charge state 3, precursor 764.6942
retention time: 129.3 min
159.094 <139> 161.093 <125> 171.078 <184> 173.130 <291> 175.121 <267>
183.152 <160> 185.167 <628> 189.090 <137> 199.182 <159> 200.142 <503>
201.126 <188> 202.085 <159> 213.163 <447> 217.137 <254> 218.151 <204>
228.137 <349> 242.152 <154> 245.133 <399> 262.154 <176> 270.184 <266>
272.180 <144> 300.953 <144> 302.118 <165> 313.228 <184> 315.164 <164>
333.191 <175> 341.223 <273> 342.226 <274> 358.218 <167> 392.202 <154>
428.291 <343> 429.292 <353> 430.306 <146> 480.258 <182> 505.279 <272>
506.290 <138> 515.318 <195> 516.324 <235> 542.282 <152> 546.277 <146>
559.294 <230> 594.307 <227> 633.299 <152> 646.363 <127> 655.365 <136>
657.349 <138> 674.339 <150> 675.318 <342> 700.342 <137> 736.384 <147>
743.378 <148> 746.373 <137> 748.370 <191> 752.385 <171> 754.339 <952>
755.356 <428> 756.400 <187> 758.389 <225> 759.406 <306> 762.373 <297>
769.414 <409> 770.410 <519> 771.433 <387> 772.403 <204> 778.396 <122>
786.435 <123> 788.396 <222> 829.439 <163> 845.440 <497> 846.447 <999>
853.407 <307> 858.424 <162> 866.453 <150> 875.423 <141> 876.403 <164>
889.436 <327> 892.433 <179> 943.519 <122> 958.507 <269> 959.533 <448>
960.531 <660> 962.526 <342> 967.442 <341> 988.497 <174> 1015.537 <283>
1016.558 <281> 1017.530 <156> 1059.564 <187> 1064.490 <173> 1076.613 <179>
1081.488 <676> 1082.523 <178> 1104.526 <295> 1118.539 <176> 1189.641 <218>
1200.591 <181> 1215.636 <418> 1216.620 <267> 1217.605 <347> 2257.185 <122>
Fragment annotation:
y1: 175.121
y2: 262.154
y3: 333.191
y4: 480.258
y5: 594.307
y6: 754.339
y7: 853.407
y8: 967.442
y9: 1081.488
b2: 189.090
b2-H2O: 171.078
b3-H2O: 302.118
a2: 161.093
Possible identities:
1. STMPFLFC(+57.02)NINNVC(+57.02)NFASR: 99%
PTMs: carbamidomethylation on C8 and carbamidomethylation on C14; Chemical formula: C99H150N28O29S3; Error: +14.0 ppm; Share of listed intensity explained: 15%; Backbone bonds with an ion: 10 of 18; Protein: Collagen alpha-1(IV) chain (COL4A1, P02462); Residues: 1498-1516; Cleavage: one end was not made by the enzyme; Residues the ladder does not order: S1-T2, M3-I10

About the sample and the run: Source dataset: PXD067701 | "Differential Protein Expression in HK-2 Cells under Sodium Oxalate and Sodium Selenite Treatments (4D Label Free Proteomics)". organism=Homo sapiens. The sample: strain: HK-2; material: cells. The protease used was trypsin. MS/MS on Q Exactive, fragmentation by HCD.